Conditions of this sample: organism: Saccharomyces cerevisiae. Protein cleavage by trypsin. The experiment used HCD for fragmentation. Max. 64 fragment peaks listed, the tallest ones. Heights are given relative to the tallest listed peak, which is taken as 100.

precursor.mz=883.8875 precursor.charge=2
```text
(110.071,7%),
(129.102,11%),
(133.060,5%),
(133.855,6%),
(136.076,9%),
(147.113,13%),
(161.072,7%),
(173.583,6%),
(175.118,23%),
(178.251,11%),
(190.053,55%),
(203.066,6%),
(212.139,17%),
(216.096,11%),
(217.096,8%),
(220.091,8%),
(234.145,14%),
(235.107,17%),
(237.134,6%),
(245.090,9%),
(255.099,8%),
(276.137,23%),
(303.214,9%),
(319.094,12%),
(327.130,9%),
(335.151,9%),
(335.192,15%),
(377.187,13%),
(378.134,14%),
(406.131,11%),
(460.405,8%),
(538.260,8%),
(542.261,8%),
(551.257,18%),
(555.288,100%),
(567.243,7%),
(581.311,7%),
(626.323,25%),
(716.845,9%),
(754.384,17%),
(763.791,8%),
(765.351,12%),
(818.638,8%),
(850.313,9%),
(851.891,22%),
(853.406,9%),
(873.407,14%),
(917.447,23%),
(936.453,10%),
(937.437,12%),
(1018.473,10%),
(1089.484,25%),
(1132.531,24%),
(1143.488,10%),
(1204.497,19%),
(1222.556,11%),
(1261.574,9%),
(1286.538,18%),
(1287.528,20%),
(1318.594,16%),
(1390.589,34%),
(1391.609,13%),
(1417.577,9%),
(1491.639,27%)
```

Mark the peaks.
{"1390.589": "y10", "1491.639": "y11", "1089.484": "y8", "276.137": "b2", "851.891": "prec-CH4SO^2+", "1204.497": "y9", "212.139": "b2-CH4SO", "873.407": "y6", "147.113": "y1", "377.187": "b3", "129.102": "y1-H2O", "303.214": "y2", "136.076": "Y immonium", "581.311": "y4"}

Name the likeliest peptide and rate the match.
M(+15.99)KTWDTDEYYDRK
Confidence: confident
Alternatives: none found

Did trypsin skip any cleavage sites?
Missed cleavages: 2; C-terminal to K2 and R12.